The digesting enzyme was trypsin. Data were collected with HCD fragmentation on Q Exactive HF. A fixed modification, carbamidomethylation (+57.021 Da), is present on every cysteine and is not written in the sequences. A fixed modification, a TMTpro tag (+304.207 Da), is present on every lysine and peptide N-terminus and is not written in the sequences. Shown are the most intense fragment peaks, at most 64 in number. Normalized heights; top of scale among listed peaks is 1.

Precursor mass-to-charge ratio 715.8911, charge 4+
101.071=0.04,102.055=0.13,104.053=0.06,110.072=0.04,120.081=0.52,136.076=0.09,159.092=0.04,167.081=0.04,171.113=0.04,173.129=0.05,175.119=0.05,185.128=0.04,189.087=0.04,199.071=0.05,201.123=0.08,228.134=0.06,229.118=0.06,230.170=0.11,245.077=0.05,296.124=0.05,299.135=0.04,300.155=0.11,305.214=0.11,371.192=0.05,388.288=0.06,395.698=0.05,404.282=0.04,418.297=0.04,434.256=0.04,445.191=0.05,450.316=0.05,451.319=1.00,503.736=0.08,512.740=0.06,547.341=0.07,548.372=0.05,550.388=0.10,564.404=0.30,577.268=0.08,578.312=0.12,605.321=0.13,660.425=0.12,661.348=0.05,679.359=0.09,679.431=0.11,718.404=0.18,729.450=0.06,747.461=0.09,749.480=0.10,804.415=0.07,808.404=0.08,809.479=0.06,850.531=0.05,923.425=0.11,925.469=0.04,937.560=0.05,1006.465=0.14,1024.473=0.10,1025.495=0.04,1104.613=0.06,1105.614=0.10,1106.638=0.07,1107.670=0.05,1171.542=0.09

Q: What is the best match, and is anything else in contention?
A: SGETEDTFIADLAVGLSTGQIK
ID confidence: firm, 99%

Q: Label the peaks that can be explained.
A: Imm-Q at 101.07; Imm-E at 102.06; Imm-F at 120.08; internal AV at 171.11; internal LS-CO at 173.13; internal IA at 185.13; internal ST at 189.09; internal LS at 201.12; internal AVG at 228.13; internal DL at 229.12; internal ED at 245.08; internal IAD at 300.16; whole tag at 305.21; internal ADLA at 371.19; y1 at 451.32; y2 at 564.40; b3 at 578.31; b4-H2O at 661.35; b4 at 679.36; y4 at 749.48; b5 at 808.40; y5 at 850.53; b6 at 923.43; y6 at 937.56; b7-H2O at 1006.47; b7 at 1024.47; y8 at 1107.67; b8 at 1171.54

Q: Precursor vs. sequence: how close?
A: Theoretical m/z = 715.8913, thus error = -0.3 ppm.

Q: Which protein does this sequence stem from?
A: Bifunctional enolase 2/transcriptional activator (ENO2, P25696), residues 382 to 403; it is shared, with other genes numbering 2.

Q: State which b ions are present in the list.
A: b3, b4, b5, b6, b7 and b8.